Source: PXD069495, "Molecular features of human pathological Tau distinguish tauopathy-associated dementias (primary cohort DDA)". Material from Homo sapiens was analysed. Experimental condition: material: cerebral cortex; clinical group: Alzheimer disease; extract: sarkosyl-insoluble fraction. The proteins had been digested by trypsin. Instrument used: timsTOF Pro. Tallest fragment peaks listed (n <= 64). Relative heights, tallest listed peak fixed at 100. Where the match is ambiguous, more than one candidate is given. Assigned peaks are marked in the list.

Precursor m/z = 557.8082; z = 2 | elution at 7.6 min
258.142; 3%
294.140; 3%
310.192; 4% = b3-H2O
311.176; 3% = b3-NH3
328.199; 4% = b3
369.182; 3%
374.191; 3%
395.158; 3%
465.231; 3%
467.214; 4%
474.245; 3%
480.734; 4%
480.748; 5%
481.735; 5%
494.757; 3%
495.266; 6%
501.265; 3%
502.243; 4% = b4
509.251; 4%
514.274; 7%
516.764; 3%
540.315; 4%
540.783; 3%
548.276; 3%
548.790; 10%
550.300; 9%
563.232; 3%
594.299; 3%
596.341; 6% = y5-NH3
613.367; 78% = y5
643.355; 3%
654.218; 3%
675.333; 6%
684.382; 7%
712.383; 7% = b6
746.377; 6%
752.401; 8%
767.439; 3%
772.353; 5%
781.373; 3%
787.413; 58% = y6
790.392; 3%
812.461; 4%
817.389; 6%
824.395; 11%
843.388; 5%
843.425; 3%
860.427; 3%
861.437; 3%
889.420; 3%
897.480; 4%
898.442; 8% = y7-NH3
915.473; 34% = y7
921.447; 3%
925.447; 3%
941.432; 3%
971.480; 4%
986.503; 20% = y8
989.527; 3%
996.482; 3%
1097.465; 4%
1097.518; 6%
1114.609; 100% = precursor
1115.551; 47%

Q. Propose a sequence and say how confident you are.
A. KAQC(pam)PIVER
Confidence in the match: very strong

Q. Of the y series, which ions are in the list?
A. y5, y6, y7 and y8.

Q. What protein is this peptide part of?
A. Small ribosomal subunit protein uS7 (RPS5, P46782), residues 63 to 71.

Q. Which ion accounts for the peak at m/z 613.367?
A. What appears at m/z 613.367 is y5, namely the last 5 residues (PIVER), charge 1+.

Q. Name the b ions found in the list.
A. b3, b4 and b6.